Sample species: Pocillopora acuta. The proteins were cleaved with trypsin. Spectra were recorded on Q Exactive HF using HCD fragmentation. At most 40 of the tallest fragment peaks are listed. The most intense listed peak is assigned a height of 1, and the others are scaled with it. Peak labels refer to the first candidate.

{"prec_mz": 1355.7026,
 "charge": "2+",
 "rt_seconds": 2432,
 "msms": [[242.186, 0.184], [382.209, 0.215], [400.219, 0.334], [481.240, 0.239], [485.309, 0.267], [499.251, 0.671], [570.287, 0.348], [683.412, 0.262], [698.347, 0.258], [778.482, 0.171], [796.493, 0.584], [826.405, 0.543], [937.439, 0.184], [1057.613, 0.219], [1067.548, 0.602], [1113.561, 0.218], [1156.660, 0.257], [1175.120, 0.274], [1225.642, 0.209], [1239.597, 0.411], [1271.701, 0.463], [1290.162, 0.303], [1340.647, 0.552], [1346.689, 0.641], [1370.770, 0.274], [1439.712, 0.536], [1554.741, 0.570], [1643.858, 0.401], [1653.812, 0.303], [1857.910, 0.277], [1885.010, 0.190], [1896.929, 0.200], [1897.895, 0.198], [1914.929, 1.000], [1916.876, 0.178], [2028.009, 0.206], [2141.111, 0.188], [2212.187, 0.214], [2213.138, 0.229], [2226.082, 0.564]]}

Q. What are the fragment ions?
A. y4 = 499.25 | y5 +A = 570.29 | y6 +Q = 698.35 | y8 +GA = 826.41 | y10 +LQ = 1067.55 | y12 +GD = 1239.60 | y13 +T = 1340.65 | y14 +V = 1439.71 | y15 +D = 1554.74 | y16 +V = 1653.81 | y18 +GF = 1857.91 | y19 +G = 1914.93 | y20 +I = 2028.01 | y22²⁺ +PT = 1113.56 | b2 +IK = 242.19 | b5 +VGS = 485.31 | b7 +PT = 683.41 | b8 +I = 796.49 | b11 +GGF = 1057.61 | b13 +VD = 1271.70 | b14 +V = 1370.77 | b17 +TGD = 1643.86 | b19 +LQ = 1885.01 | b22 +GAQ = 2141.11 | b24²⁺ +AH = 1175.12 | b25²⁺ +T = 1225.64 | b26²⁺ +E = 1290.16 | y4-H2O = 481.24 | y9-NH3 = 937.44 | y19-H2O = 1896.93 | y19-NH3 = 1897.90 | b8-H2O = 778.48

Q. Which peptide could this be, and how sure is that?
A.
  IKVGSPTIGGFVDVTGDLQGAQAHTEL, probability 0.99

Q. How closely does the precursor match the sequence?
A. Calculation gives m/z 1355.7060, hence an error of -2.5 ppm.

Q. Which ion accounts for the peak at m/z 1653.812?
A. m/z 1653.812, ion y16, the last 16 residues (VDVTGDLQGAQAHTEL), charge 1+.